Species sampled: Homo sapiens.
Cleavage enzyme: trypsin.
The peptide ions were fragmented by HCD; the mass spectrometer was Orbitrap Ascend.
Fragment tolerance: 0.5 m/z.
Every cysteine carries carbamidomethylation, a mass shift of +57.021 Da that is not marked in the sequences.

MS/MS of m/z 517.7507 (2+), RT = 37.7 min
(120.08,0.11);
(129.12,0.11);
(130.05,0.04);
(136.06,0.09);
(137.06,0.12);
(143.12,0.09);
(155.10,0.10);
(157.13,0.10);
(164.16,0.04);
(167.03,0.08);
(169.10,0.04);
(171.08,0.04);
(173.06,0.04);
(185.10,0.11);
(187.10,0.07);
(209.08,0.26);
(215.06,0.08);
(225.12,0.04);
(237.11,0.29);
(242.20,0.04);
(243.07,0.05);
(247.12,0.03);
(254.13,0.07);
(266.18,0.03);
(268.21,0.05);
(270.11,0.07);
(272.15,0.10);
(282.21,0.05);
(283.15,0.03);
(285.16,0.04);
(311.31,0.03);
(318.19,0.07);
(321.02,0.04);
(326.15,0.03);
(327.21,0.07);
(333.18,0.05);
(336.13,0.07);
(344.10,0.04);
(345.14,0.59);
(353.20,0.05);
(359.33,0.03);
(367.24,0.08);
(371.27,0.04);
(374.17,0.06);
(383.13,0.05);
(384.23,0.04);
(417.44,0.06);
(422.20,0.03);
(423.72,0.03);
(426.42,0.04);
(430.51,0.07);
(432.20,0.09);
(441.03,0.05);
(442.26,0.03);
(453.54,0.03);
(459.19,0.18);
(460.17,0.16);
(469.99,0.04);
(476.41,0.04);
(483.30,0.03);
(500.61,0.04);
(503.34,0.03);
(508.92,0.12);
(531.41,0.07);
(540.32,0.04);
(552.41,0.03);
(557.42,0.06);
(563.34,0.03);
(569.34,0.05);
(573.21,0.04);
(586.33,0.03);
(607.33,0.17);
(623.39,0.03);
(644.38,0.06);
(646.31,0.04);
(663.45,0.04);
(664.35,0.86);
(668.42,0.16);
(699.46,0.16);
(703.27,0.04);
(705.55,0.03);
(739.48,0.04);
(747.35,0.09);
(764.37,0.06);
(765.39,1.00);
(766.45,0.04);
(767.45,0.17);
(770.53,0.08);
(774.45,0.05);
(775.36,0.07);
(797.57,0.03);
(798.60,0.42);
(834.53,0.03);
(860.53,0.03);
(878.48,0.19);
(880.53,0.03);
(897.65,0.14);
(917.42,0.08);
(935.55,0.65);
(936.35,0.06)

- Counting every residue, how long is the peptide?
  Its length is 9 residues.

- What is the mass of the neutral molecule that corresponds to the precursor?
  The value is 1033.487 Da, the product of (m/z − 1.00728) and 2.

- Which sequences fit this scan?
  VGLTGFDCR(+10.01)
How sure: confident

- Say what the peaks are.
  120.08 → immonium F
129.12 → a2
157.13 → b2
185.10 → y1
242.20 → a3
327.21 → y2-H2O
345.14 → y2
371.27 → b4
508.92 → p-H2O^2
557.42 → b6-H2O
607.33 → y4
646.31 → y5-H2O
664.35 → y5
747.35 → y6-H2O
765.39 → y6
766.45 → y6 iso1
860.53 → y7-H2O
878.48 → y7
917.42 → y8-H2O
935.55 → y8
936.35 → y8 iso1

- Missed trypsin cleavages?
  Zero missed sites.